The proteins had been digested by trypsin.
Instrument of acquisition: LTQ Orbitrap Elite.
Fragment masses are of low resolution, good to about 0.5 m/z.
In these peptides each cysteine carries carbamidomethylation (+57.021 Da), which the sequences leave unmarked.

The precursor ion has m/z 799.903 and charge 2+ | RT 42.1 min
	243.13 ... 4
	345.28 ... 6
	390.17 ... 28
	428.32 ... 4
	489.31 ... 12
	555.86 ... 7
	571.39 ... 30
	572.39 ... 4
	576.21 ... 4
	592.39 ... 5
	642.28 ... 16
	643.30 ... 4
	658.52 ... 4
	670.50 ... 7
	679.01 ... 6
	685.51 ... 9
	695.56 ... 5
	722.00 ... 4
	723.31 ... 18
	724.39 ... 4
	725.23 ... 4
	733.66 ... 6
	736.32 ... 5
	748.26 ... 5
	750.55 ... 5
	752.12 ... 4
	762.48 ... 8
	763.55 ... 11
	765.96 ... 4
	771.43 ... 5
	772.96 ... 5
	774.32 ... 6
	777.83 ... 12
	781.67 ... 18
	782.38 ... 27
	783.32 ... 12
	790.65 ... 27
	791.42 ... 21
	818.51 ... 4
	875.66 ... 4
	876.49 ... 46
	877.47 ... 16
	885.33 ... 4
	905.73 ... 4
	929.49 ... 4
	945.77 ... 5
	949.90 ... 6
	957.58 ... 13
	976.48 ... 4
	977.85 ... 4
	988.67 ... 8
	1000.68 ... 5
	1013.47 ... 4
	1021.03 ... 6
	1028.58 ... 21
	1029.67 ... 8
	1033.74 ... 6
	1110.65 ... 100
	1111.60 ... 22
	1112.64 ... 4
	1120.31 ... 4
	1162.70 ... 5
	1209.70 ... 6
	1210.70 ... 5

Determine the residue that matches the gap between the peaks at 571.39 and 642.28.
The residue matching the gap of 70.89 is alanine (A), residue mass 71.04.

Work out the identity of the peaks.
y5 = 571.39, y6 = 642.28, y8 = 876.49, y9 = 1013.47, y10 = 1110.65, y10^2+ = 555.86, y11 = 1209.70, y12^2+ = 679.01, b2 = 243.13, b3 = 390.17, b4 = 489.31, b6 = 723.31, b8 = 957.58, b9 = 1028.58, y7-NH3 = 762.48, a8 = 929.49, y5 13C = 572.39, y6 13C = 643.30, b6 13C = 724.39, y8 13C = 877.47, b9 13C = 1029.67, y10 13C = 1111.60, y11 13C = 1210.70

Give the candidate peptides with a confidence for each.
NQFVPHPHAPGNQR (99%)

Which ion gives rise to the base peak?
At m/z 1110.65 the ion is y10, which denotes the last 10 residues (PHPHAPGNQR), charge 1+.

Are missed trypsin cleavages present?
No missed cleavages.

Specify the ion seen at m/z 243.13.
It is b2 at m/z 243.13: the first 2 residues (NQ), charge 1+.

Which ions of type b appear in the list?
b2, b3, b4, b6, b8 and b9.